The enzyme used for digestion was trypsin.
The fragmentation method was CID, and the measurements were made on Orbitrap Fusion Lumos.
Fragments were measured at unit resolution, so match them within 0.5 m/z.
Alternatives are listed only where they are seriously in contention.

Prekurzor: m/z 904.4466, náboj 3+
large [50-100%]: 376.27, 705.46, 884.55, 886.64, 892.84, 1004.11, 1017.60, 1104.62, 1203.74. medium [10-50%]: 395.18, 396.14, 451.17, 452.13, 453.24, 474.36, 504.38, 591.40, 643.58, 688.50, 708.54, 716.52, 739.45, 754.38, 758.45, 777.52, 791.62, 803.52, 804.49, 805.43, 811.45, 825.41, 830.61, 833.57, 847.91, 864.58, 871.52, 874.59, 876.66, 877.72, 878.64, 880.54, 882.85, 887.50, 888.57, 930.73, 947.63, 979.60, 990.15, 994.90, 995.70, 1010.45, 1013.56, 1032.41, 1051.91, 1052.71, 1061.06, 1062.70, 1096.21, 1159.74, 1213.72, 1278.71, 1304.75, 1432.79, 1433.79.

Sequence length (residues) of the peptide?
Its length is 19 residues.

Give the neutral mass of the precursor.
2710.318 Da, from (m/z − 1.00728) × 3.

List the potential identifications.
(+229.16)-MLLESVDWTEDTDNQNSQK(+229.16) - 99%

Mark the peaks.
y1+ = 376.27, b2+ = 474.36, y2+ = 504.38, y3+ = 591.40, a4+ or y4-NH3+ = 688.50, y4+ = 705.46, b10-H2O++ = 708.54, b4+ = 716.52, b5+ = 803.52, b12++ = 825.41, y5+ = 833.57, y12++ = 847.91, b13++ = 882.85, b6-H2O+ = 884.55, y6+ = 947.63, b15++ = 1004.11, b7+ = 1017.60, b16++ = 1061.06, y7+ = 1062.70, b17++ = 1104.62, b18-H2O++ = 1159.74, b8+ = 1203.74, y9+ = 1278.71, b9+ = 1304.75, b10+ = 1433.79

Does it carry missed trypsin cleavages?
No, none.

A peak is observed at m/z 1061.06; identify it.
m/z 1061.06 is due to b16++, that is, the first 16 residues (MLLESVDWTEDTDNQN), charge 2+.

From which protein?
tRNA (carboxymethyluridine(34)-5-O)-methyltransferase ALKBH8 (ALKBH8, Q96BT7), residues 151 to 169.

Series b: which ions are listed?
b2, b4, b5, b7, b8, b9, b10, b12, b13, b15, b16 and b17.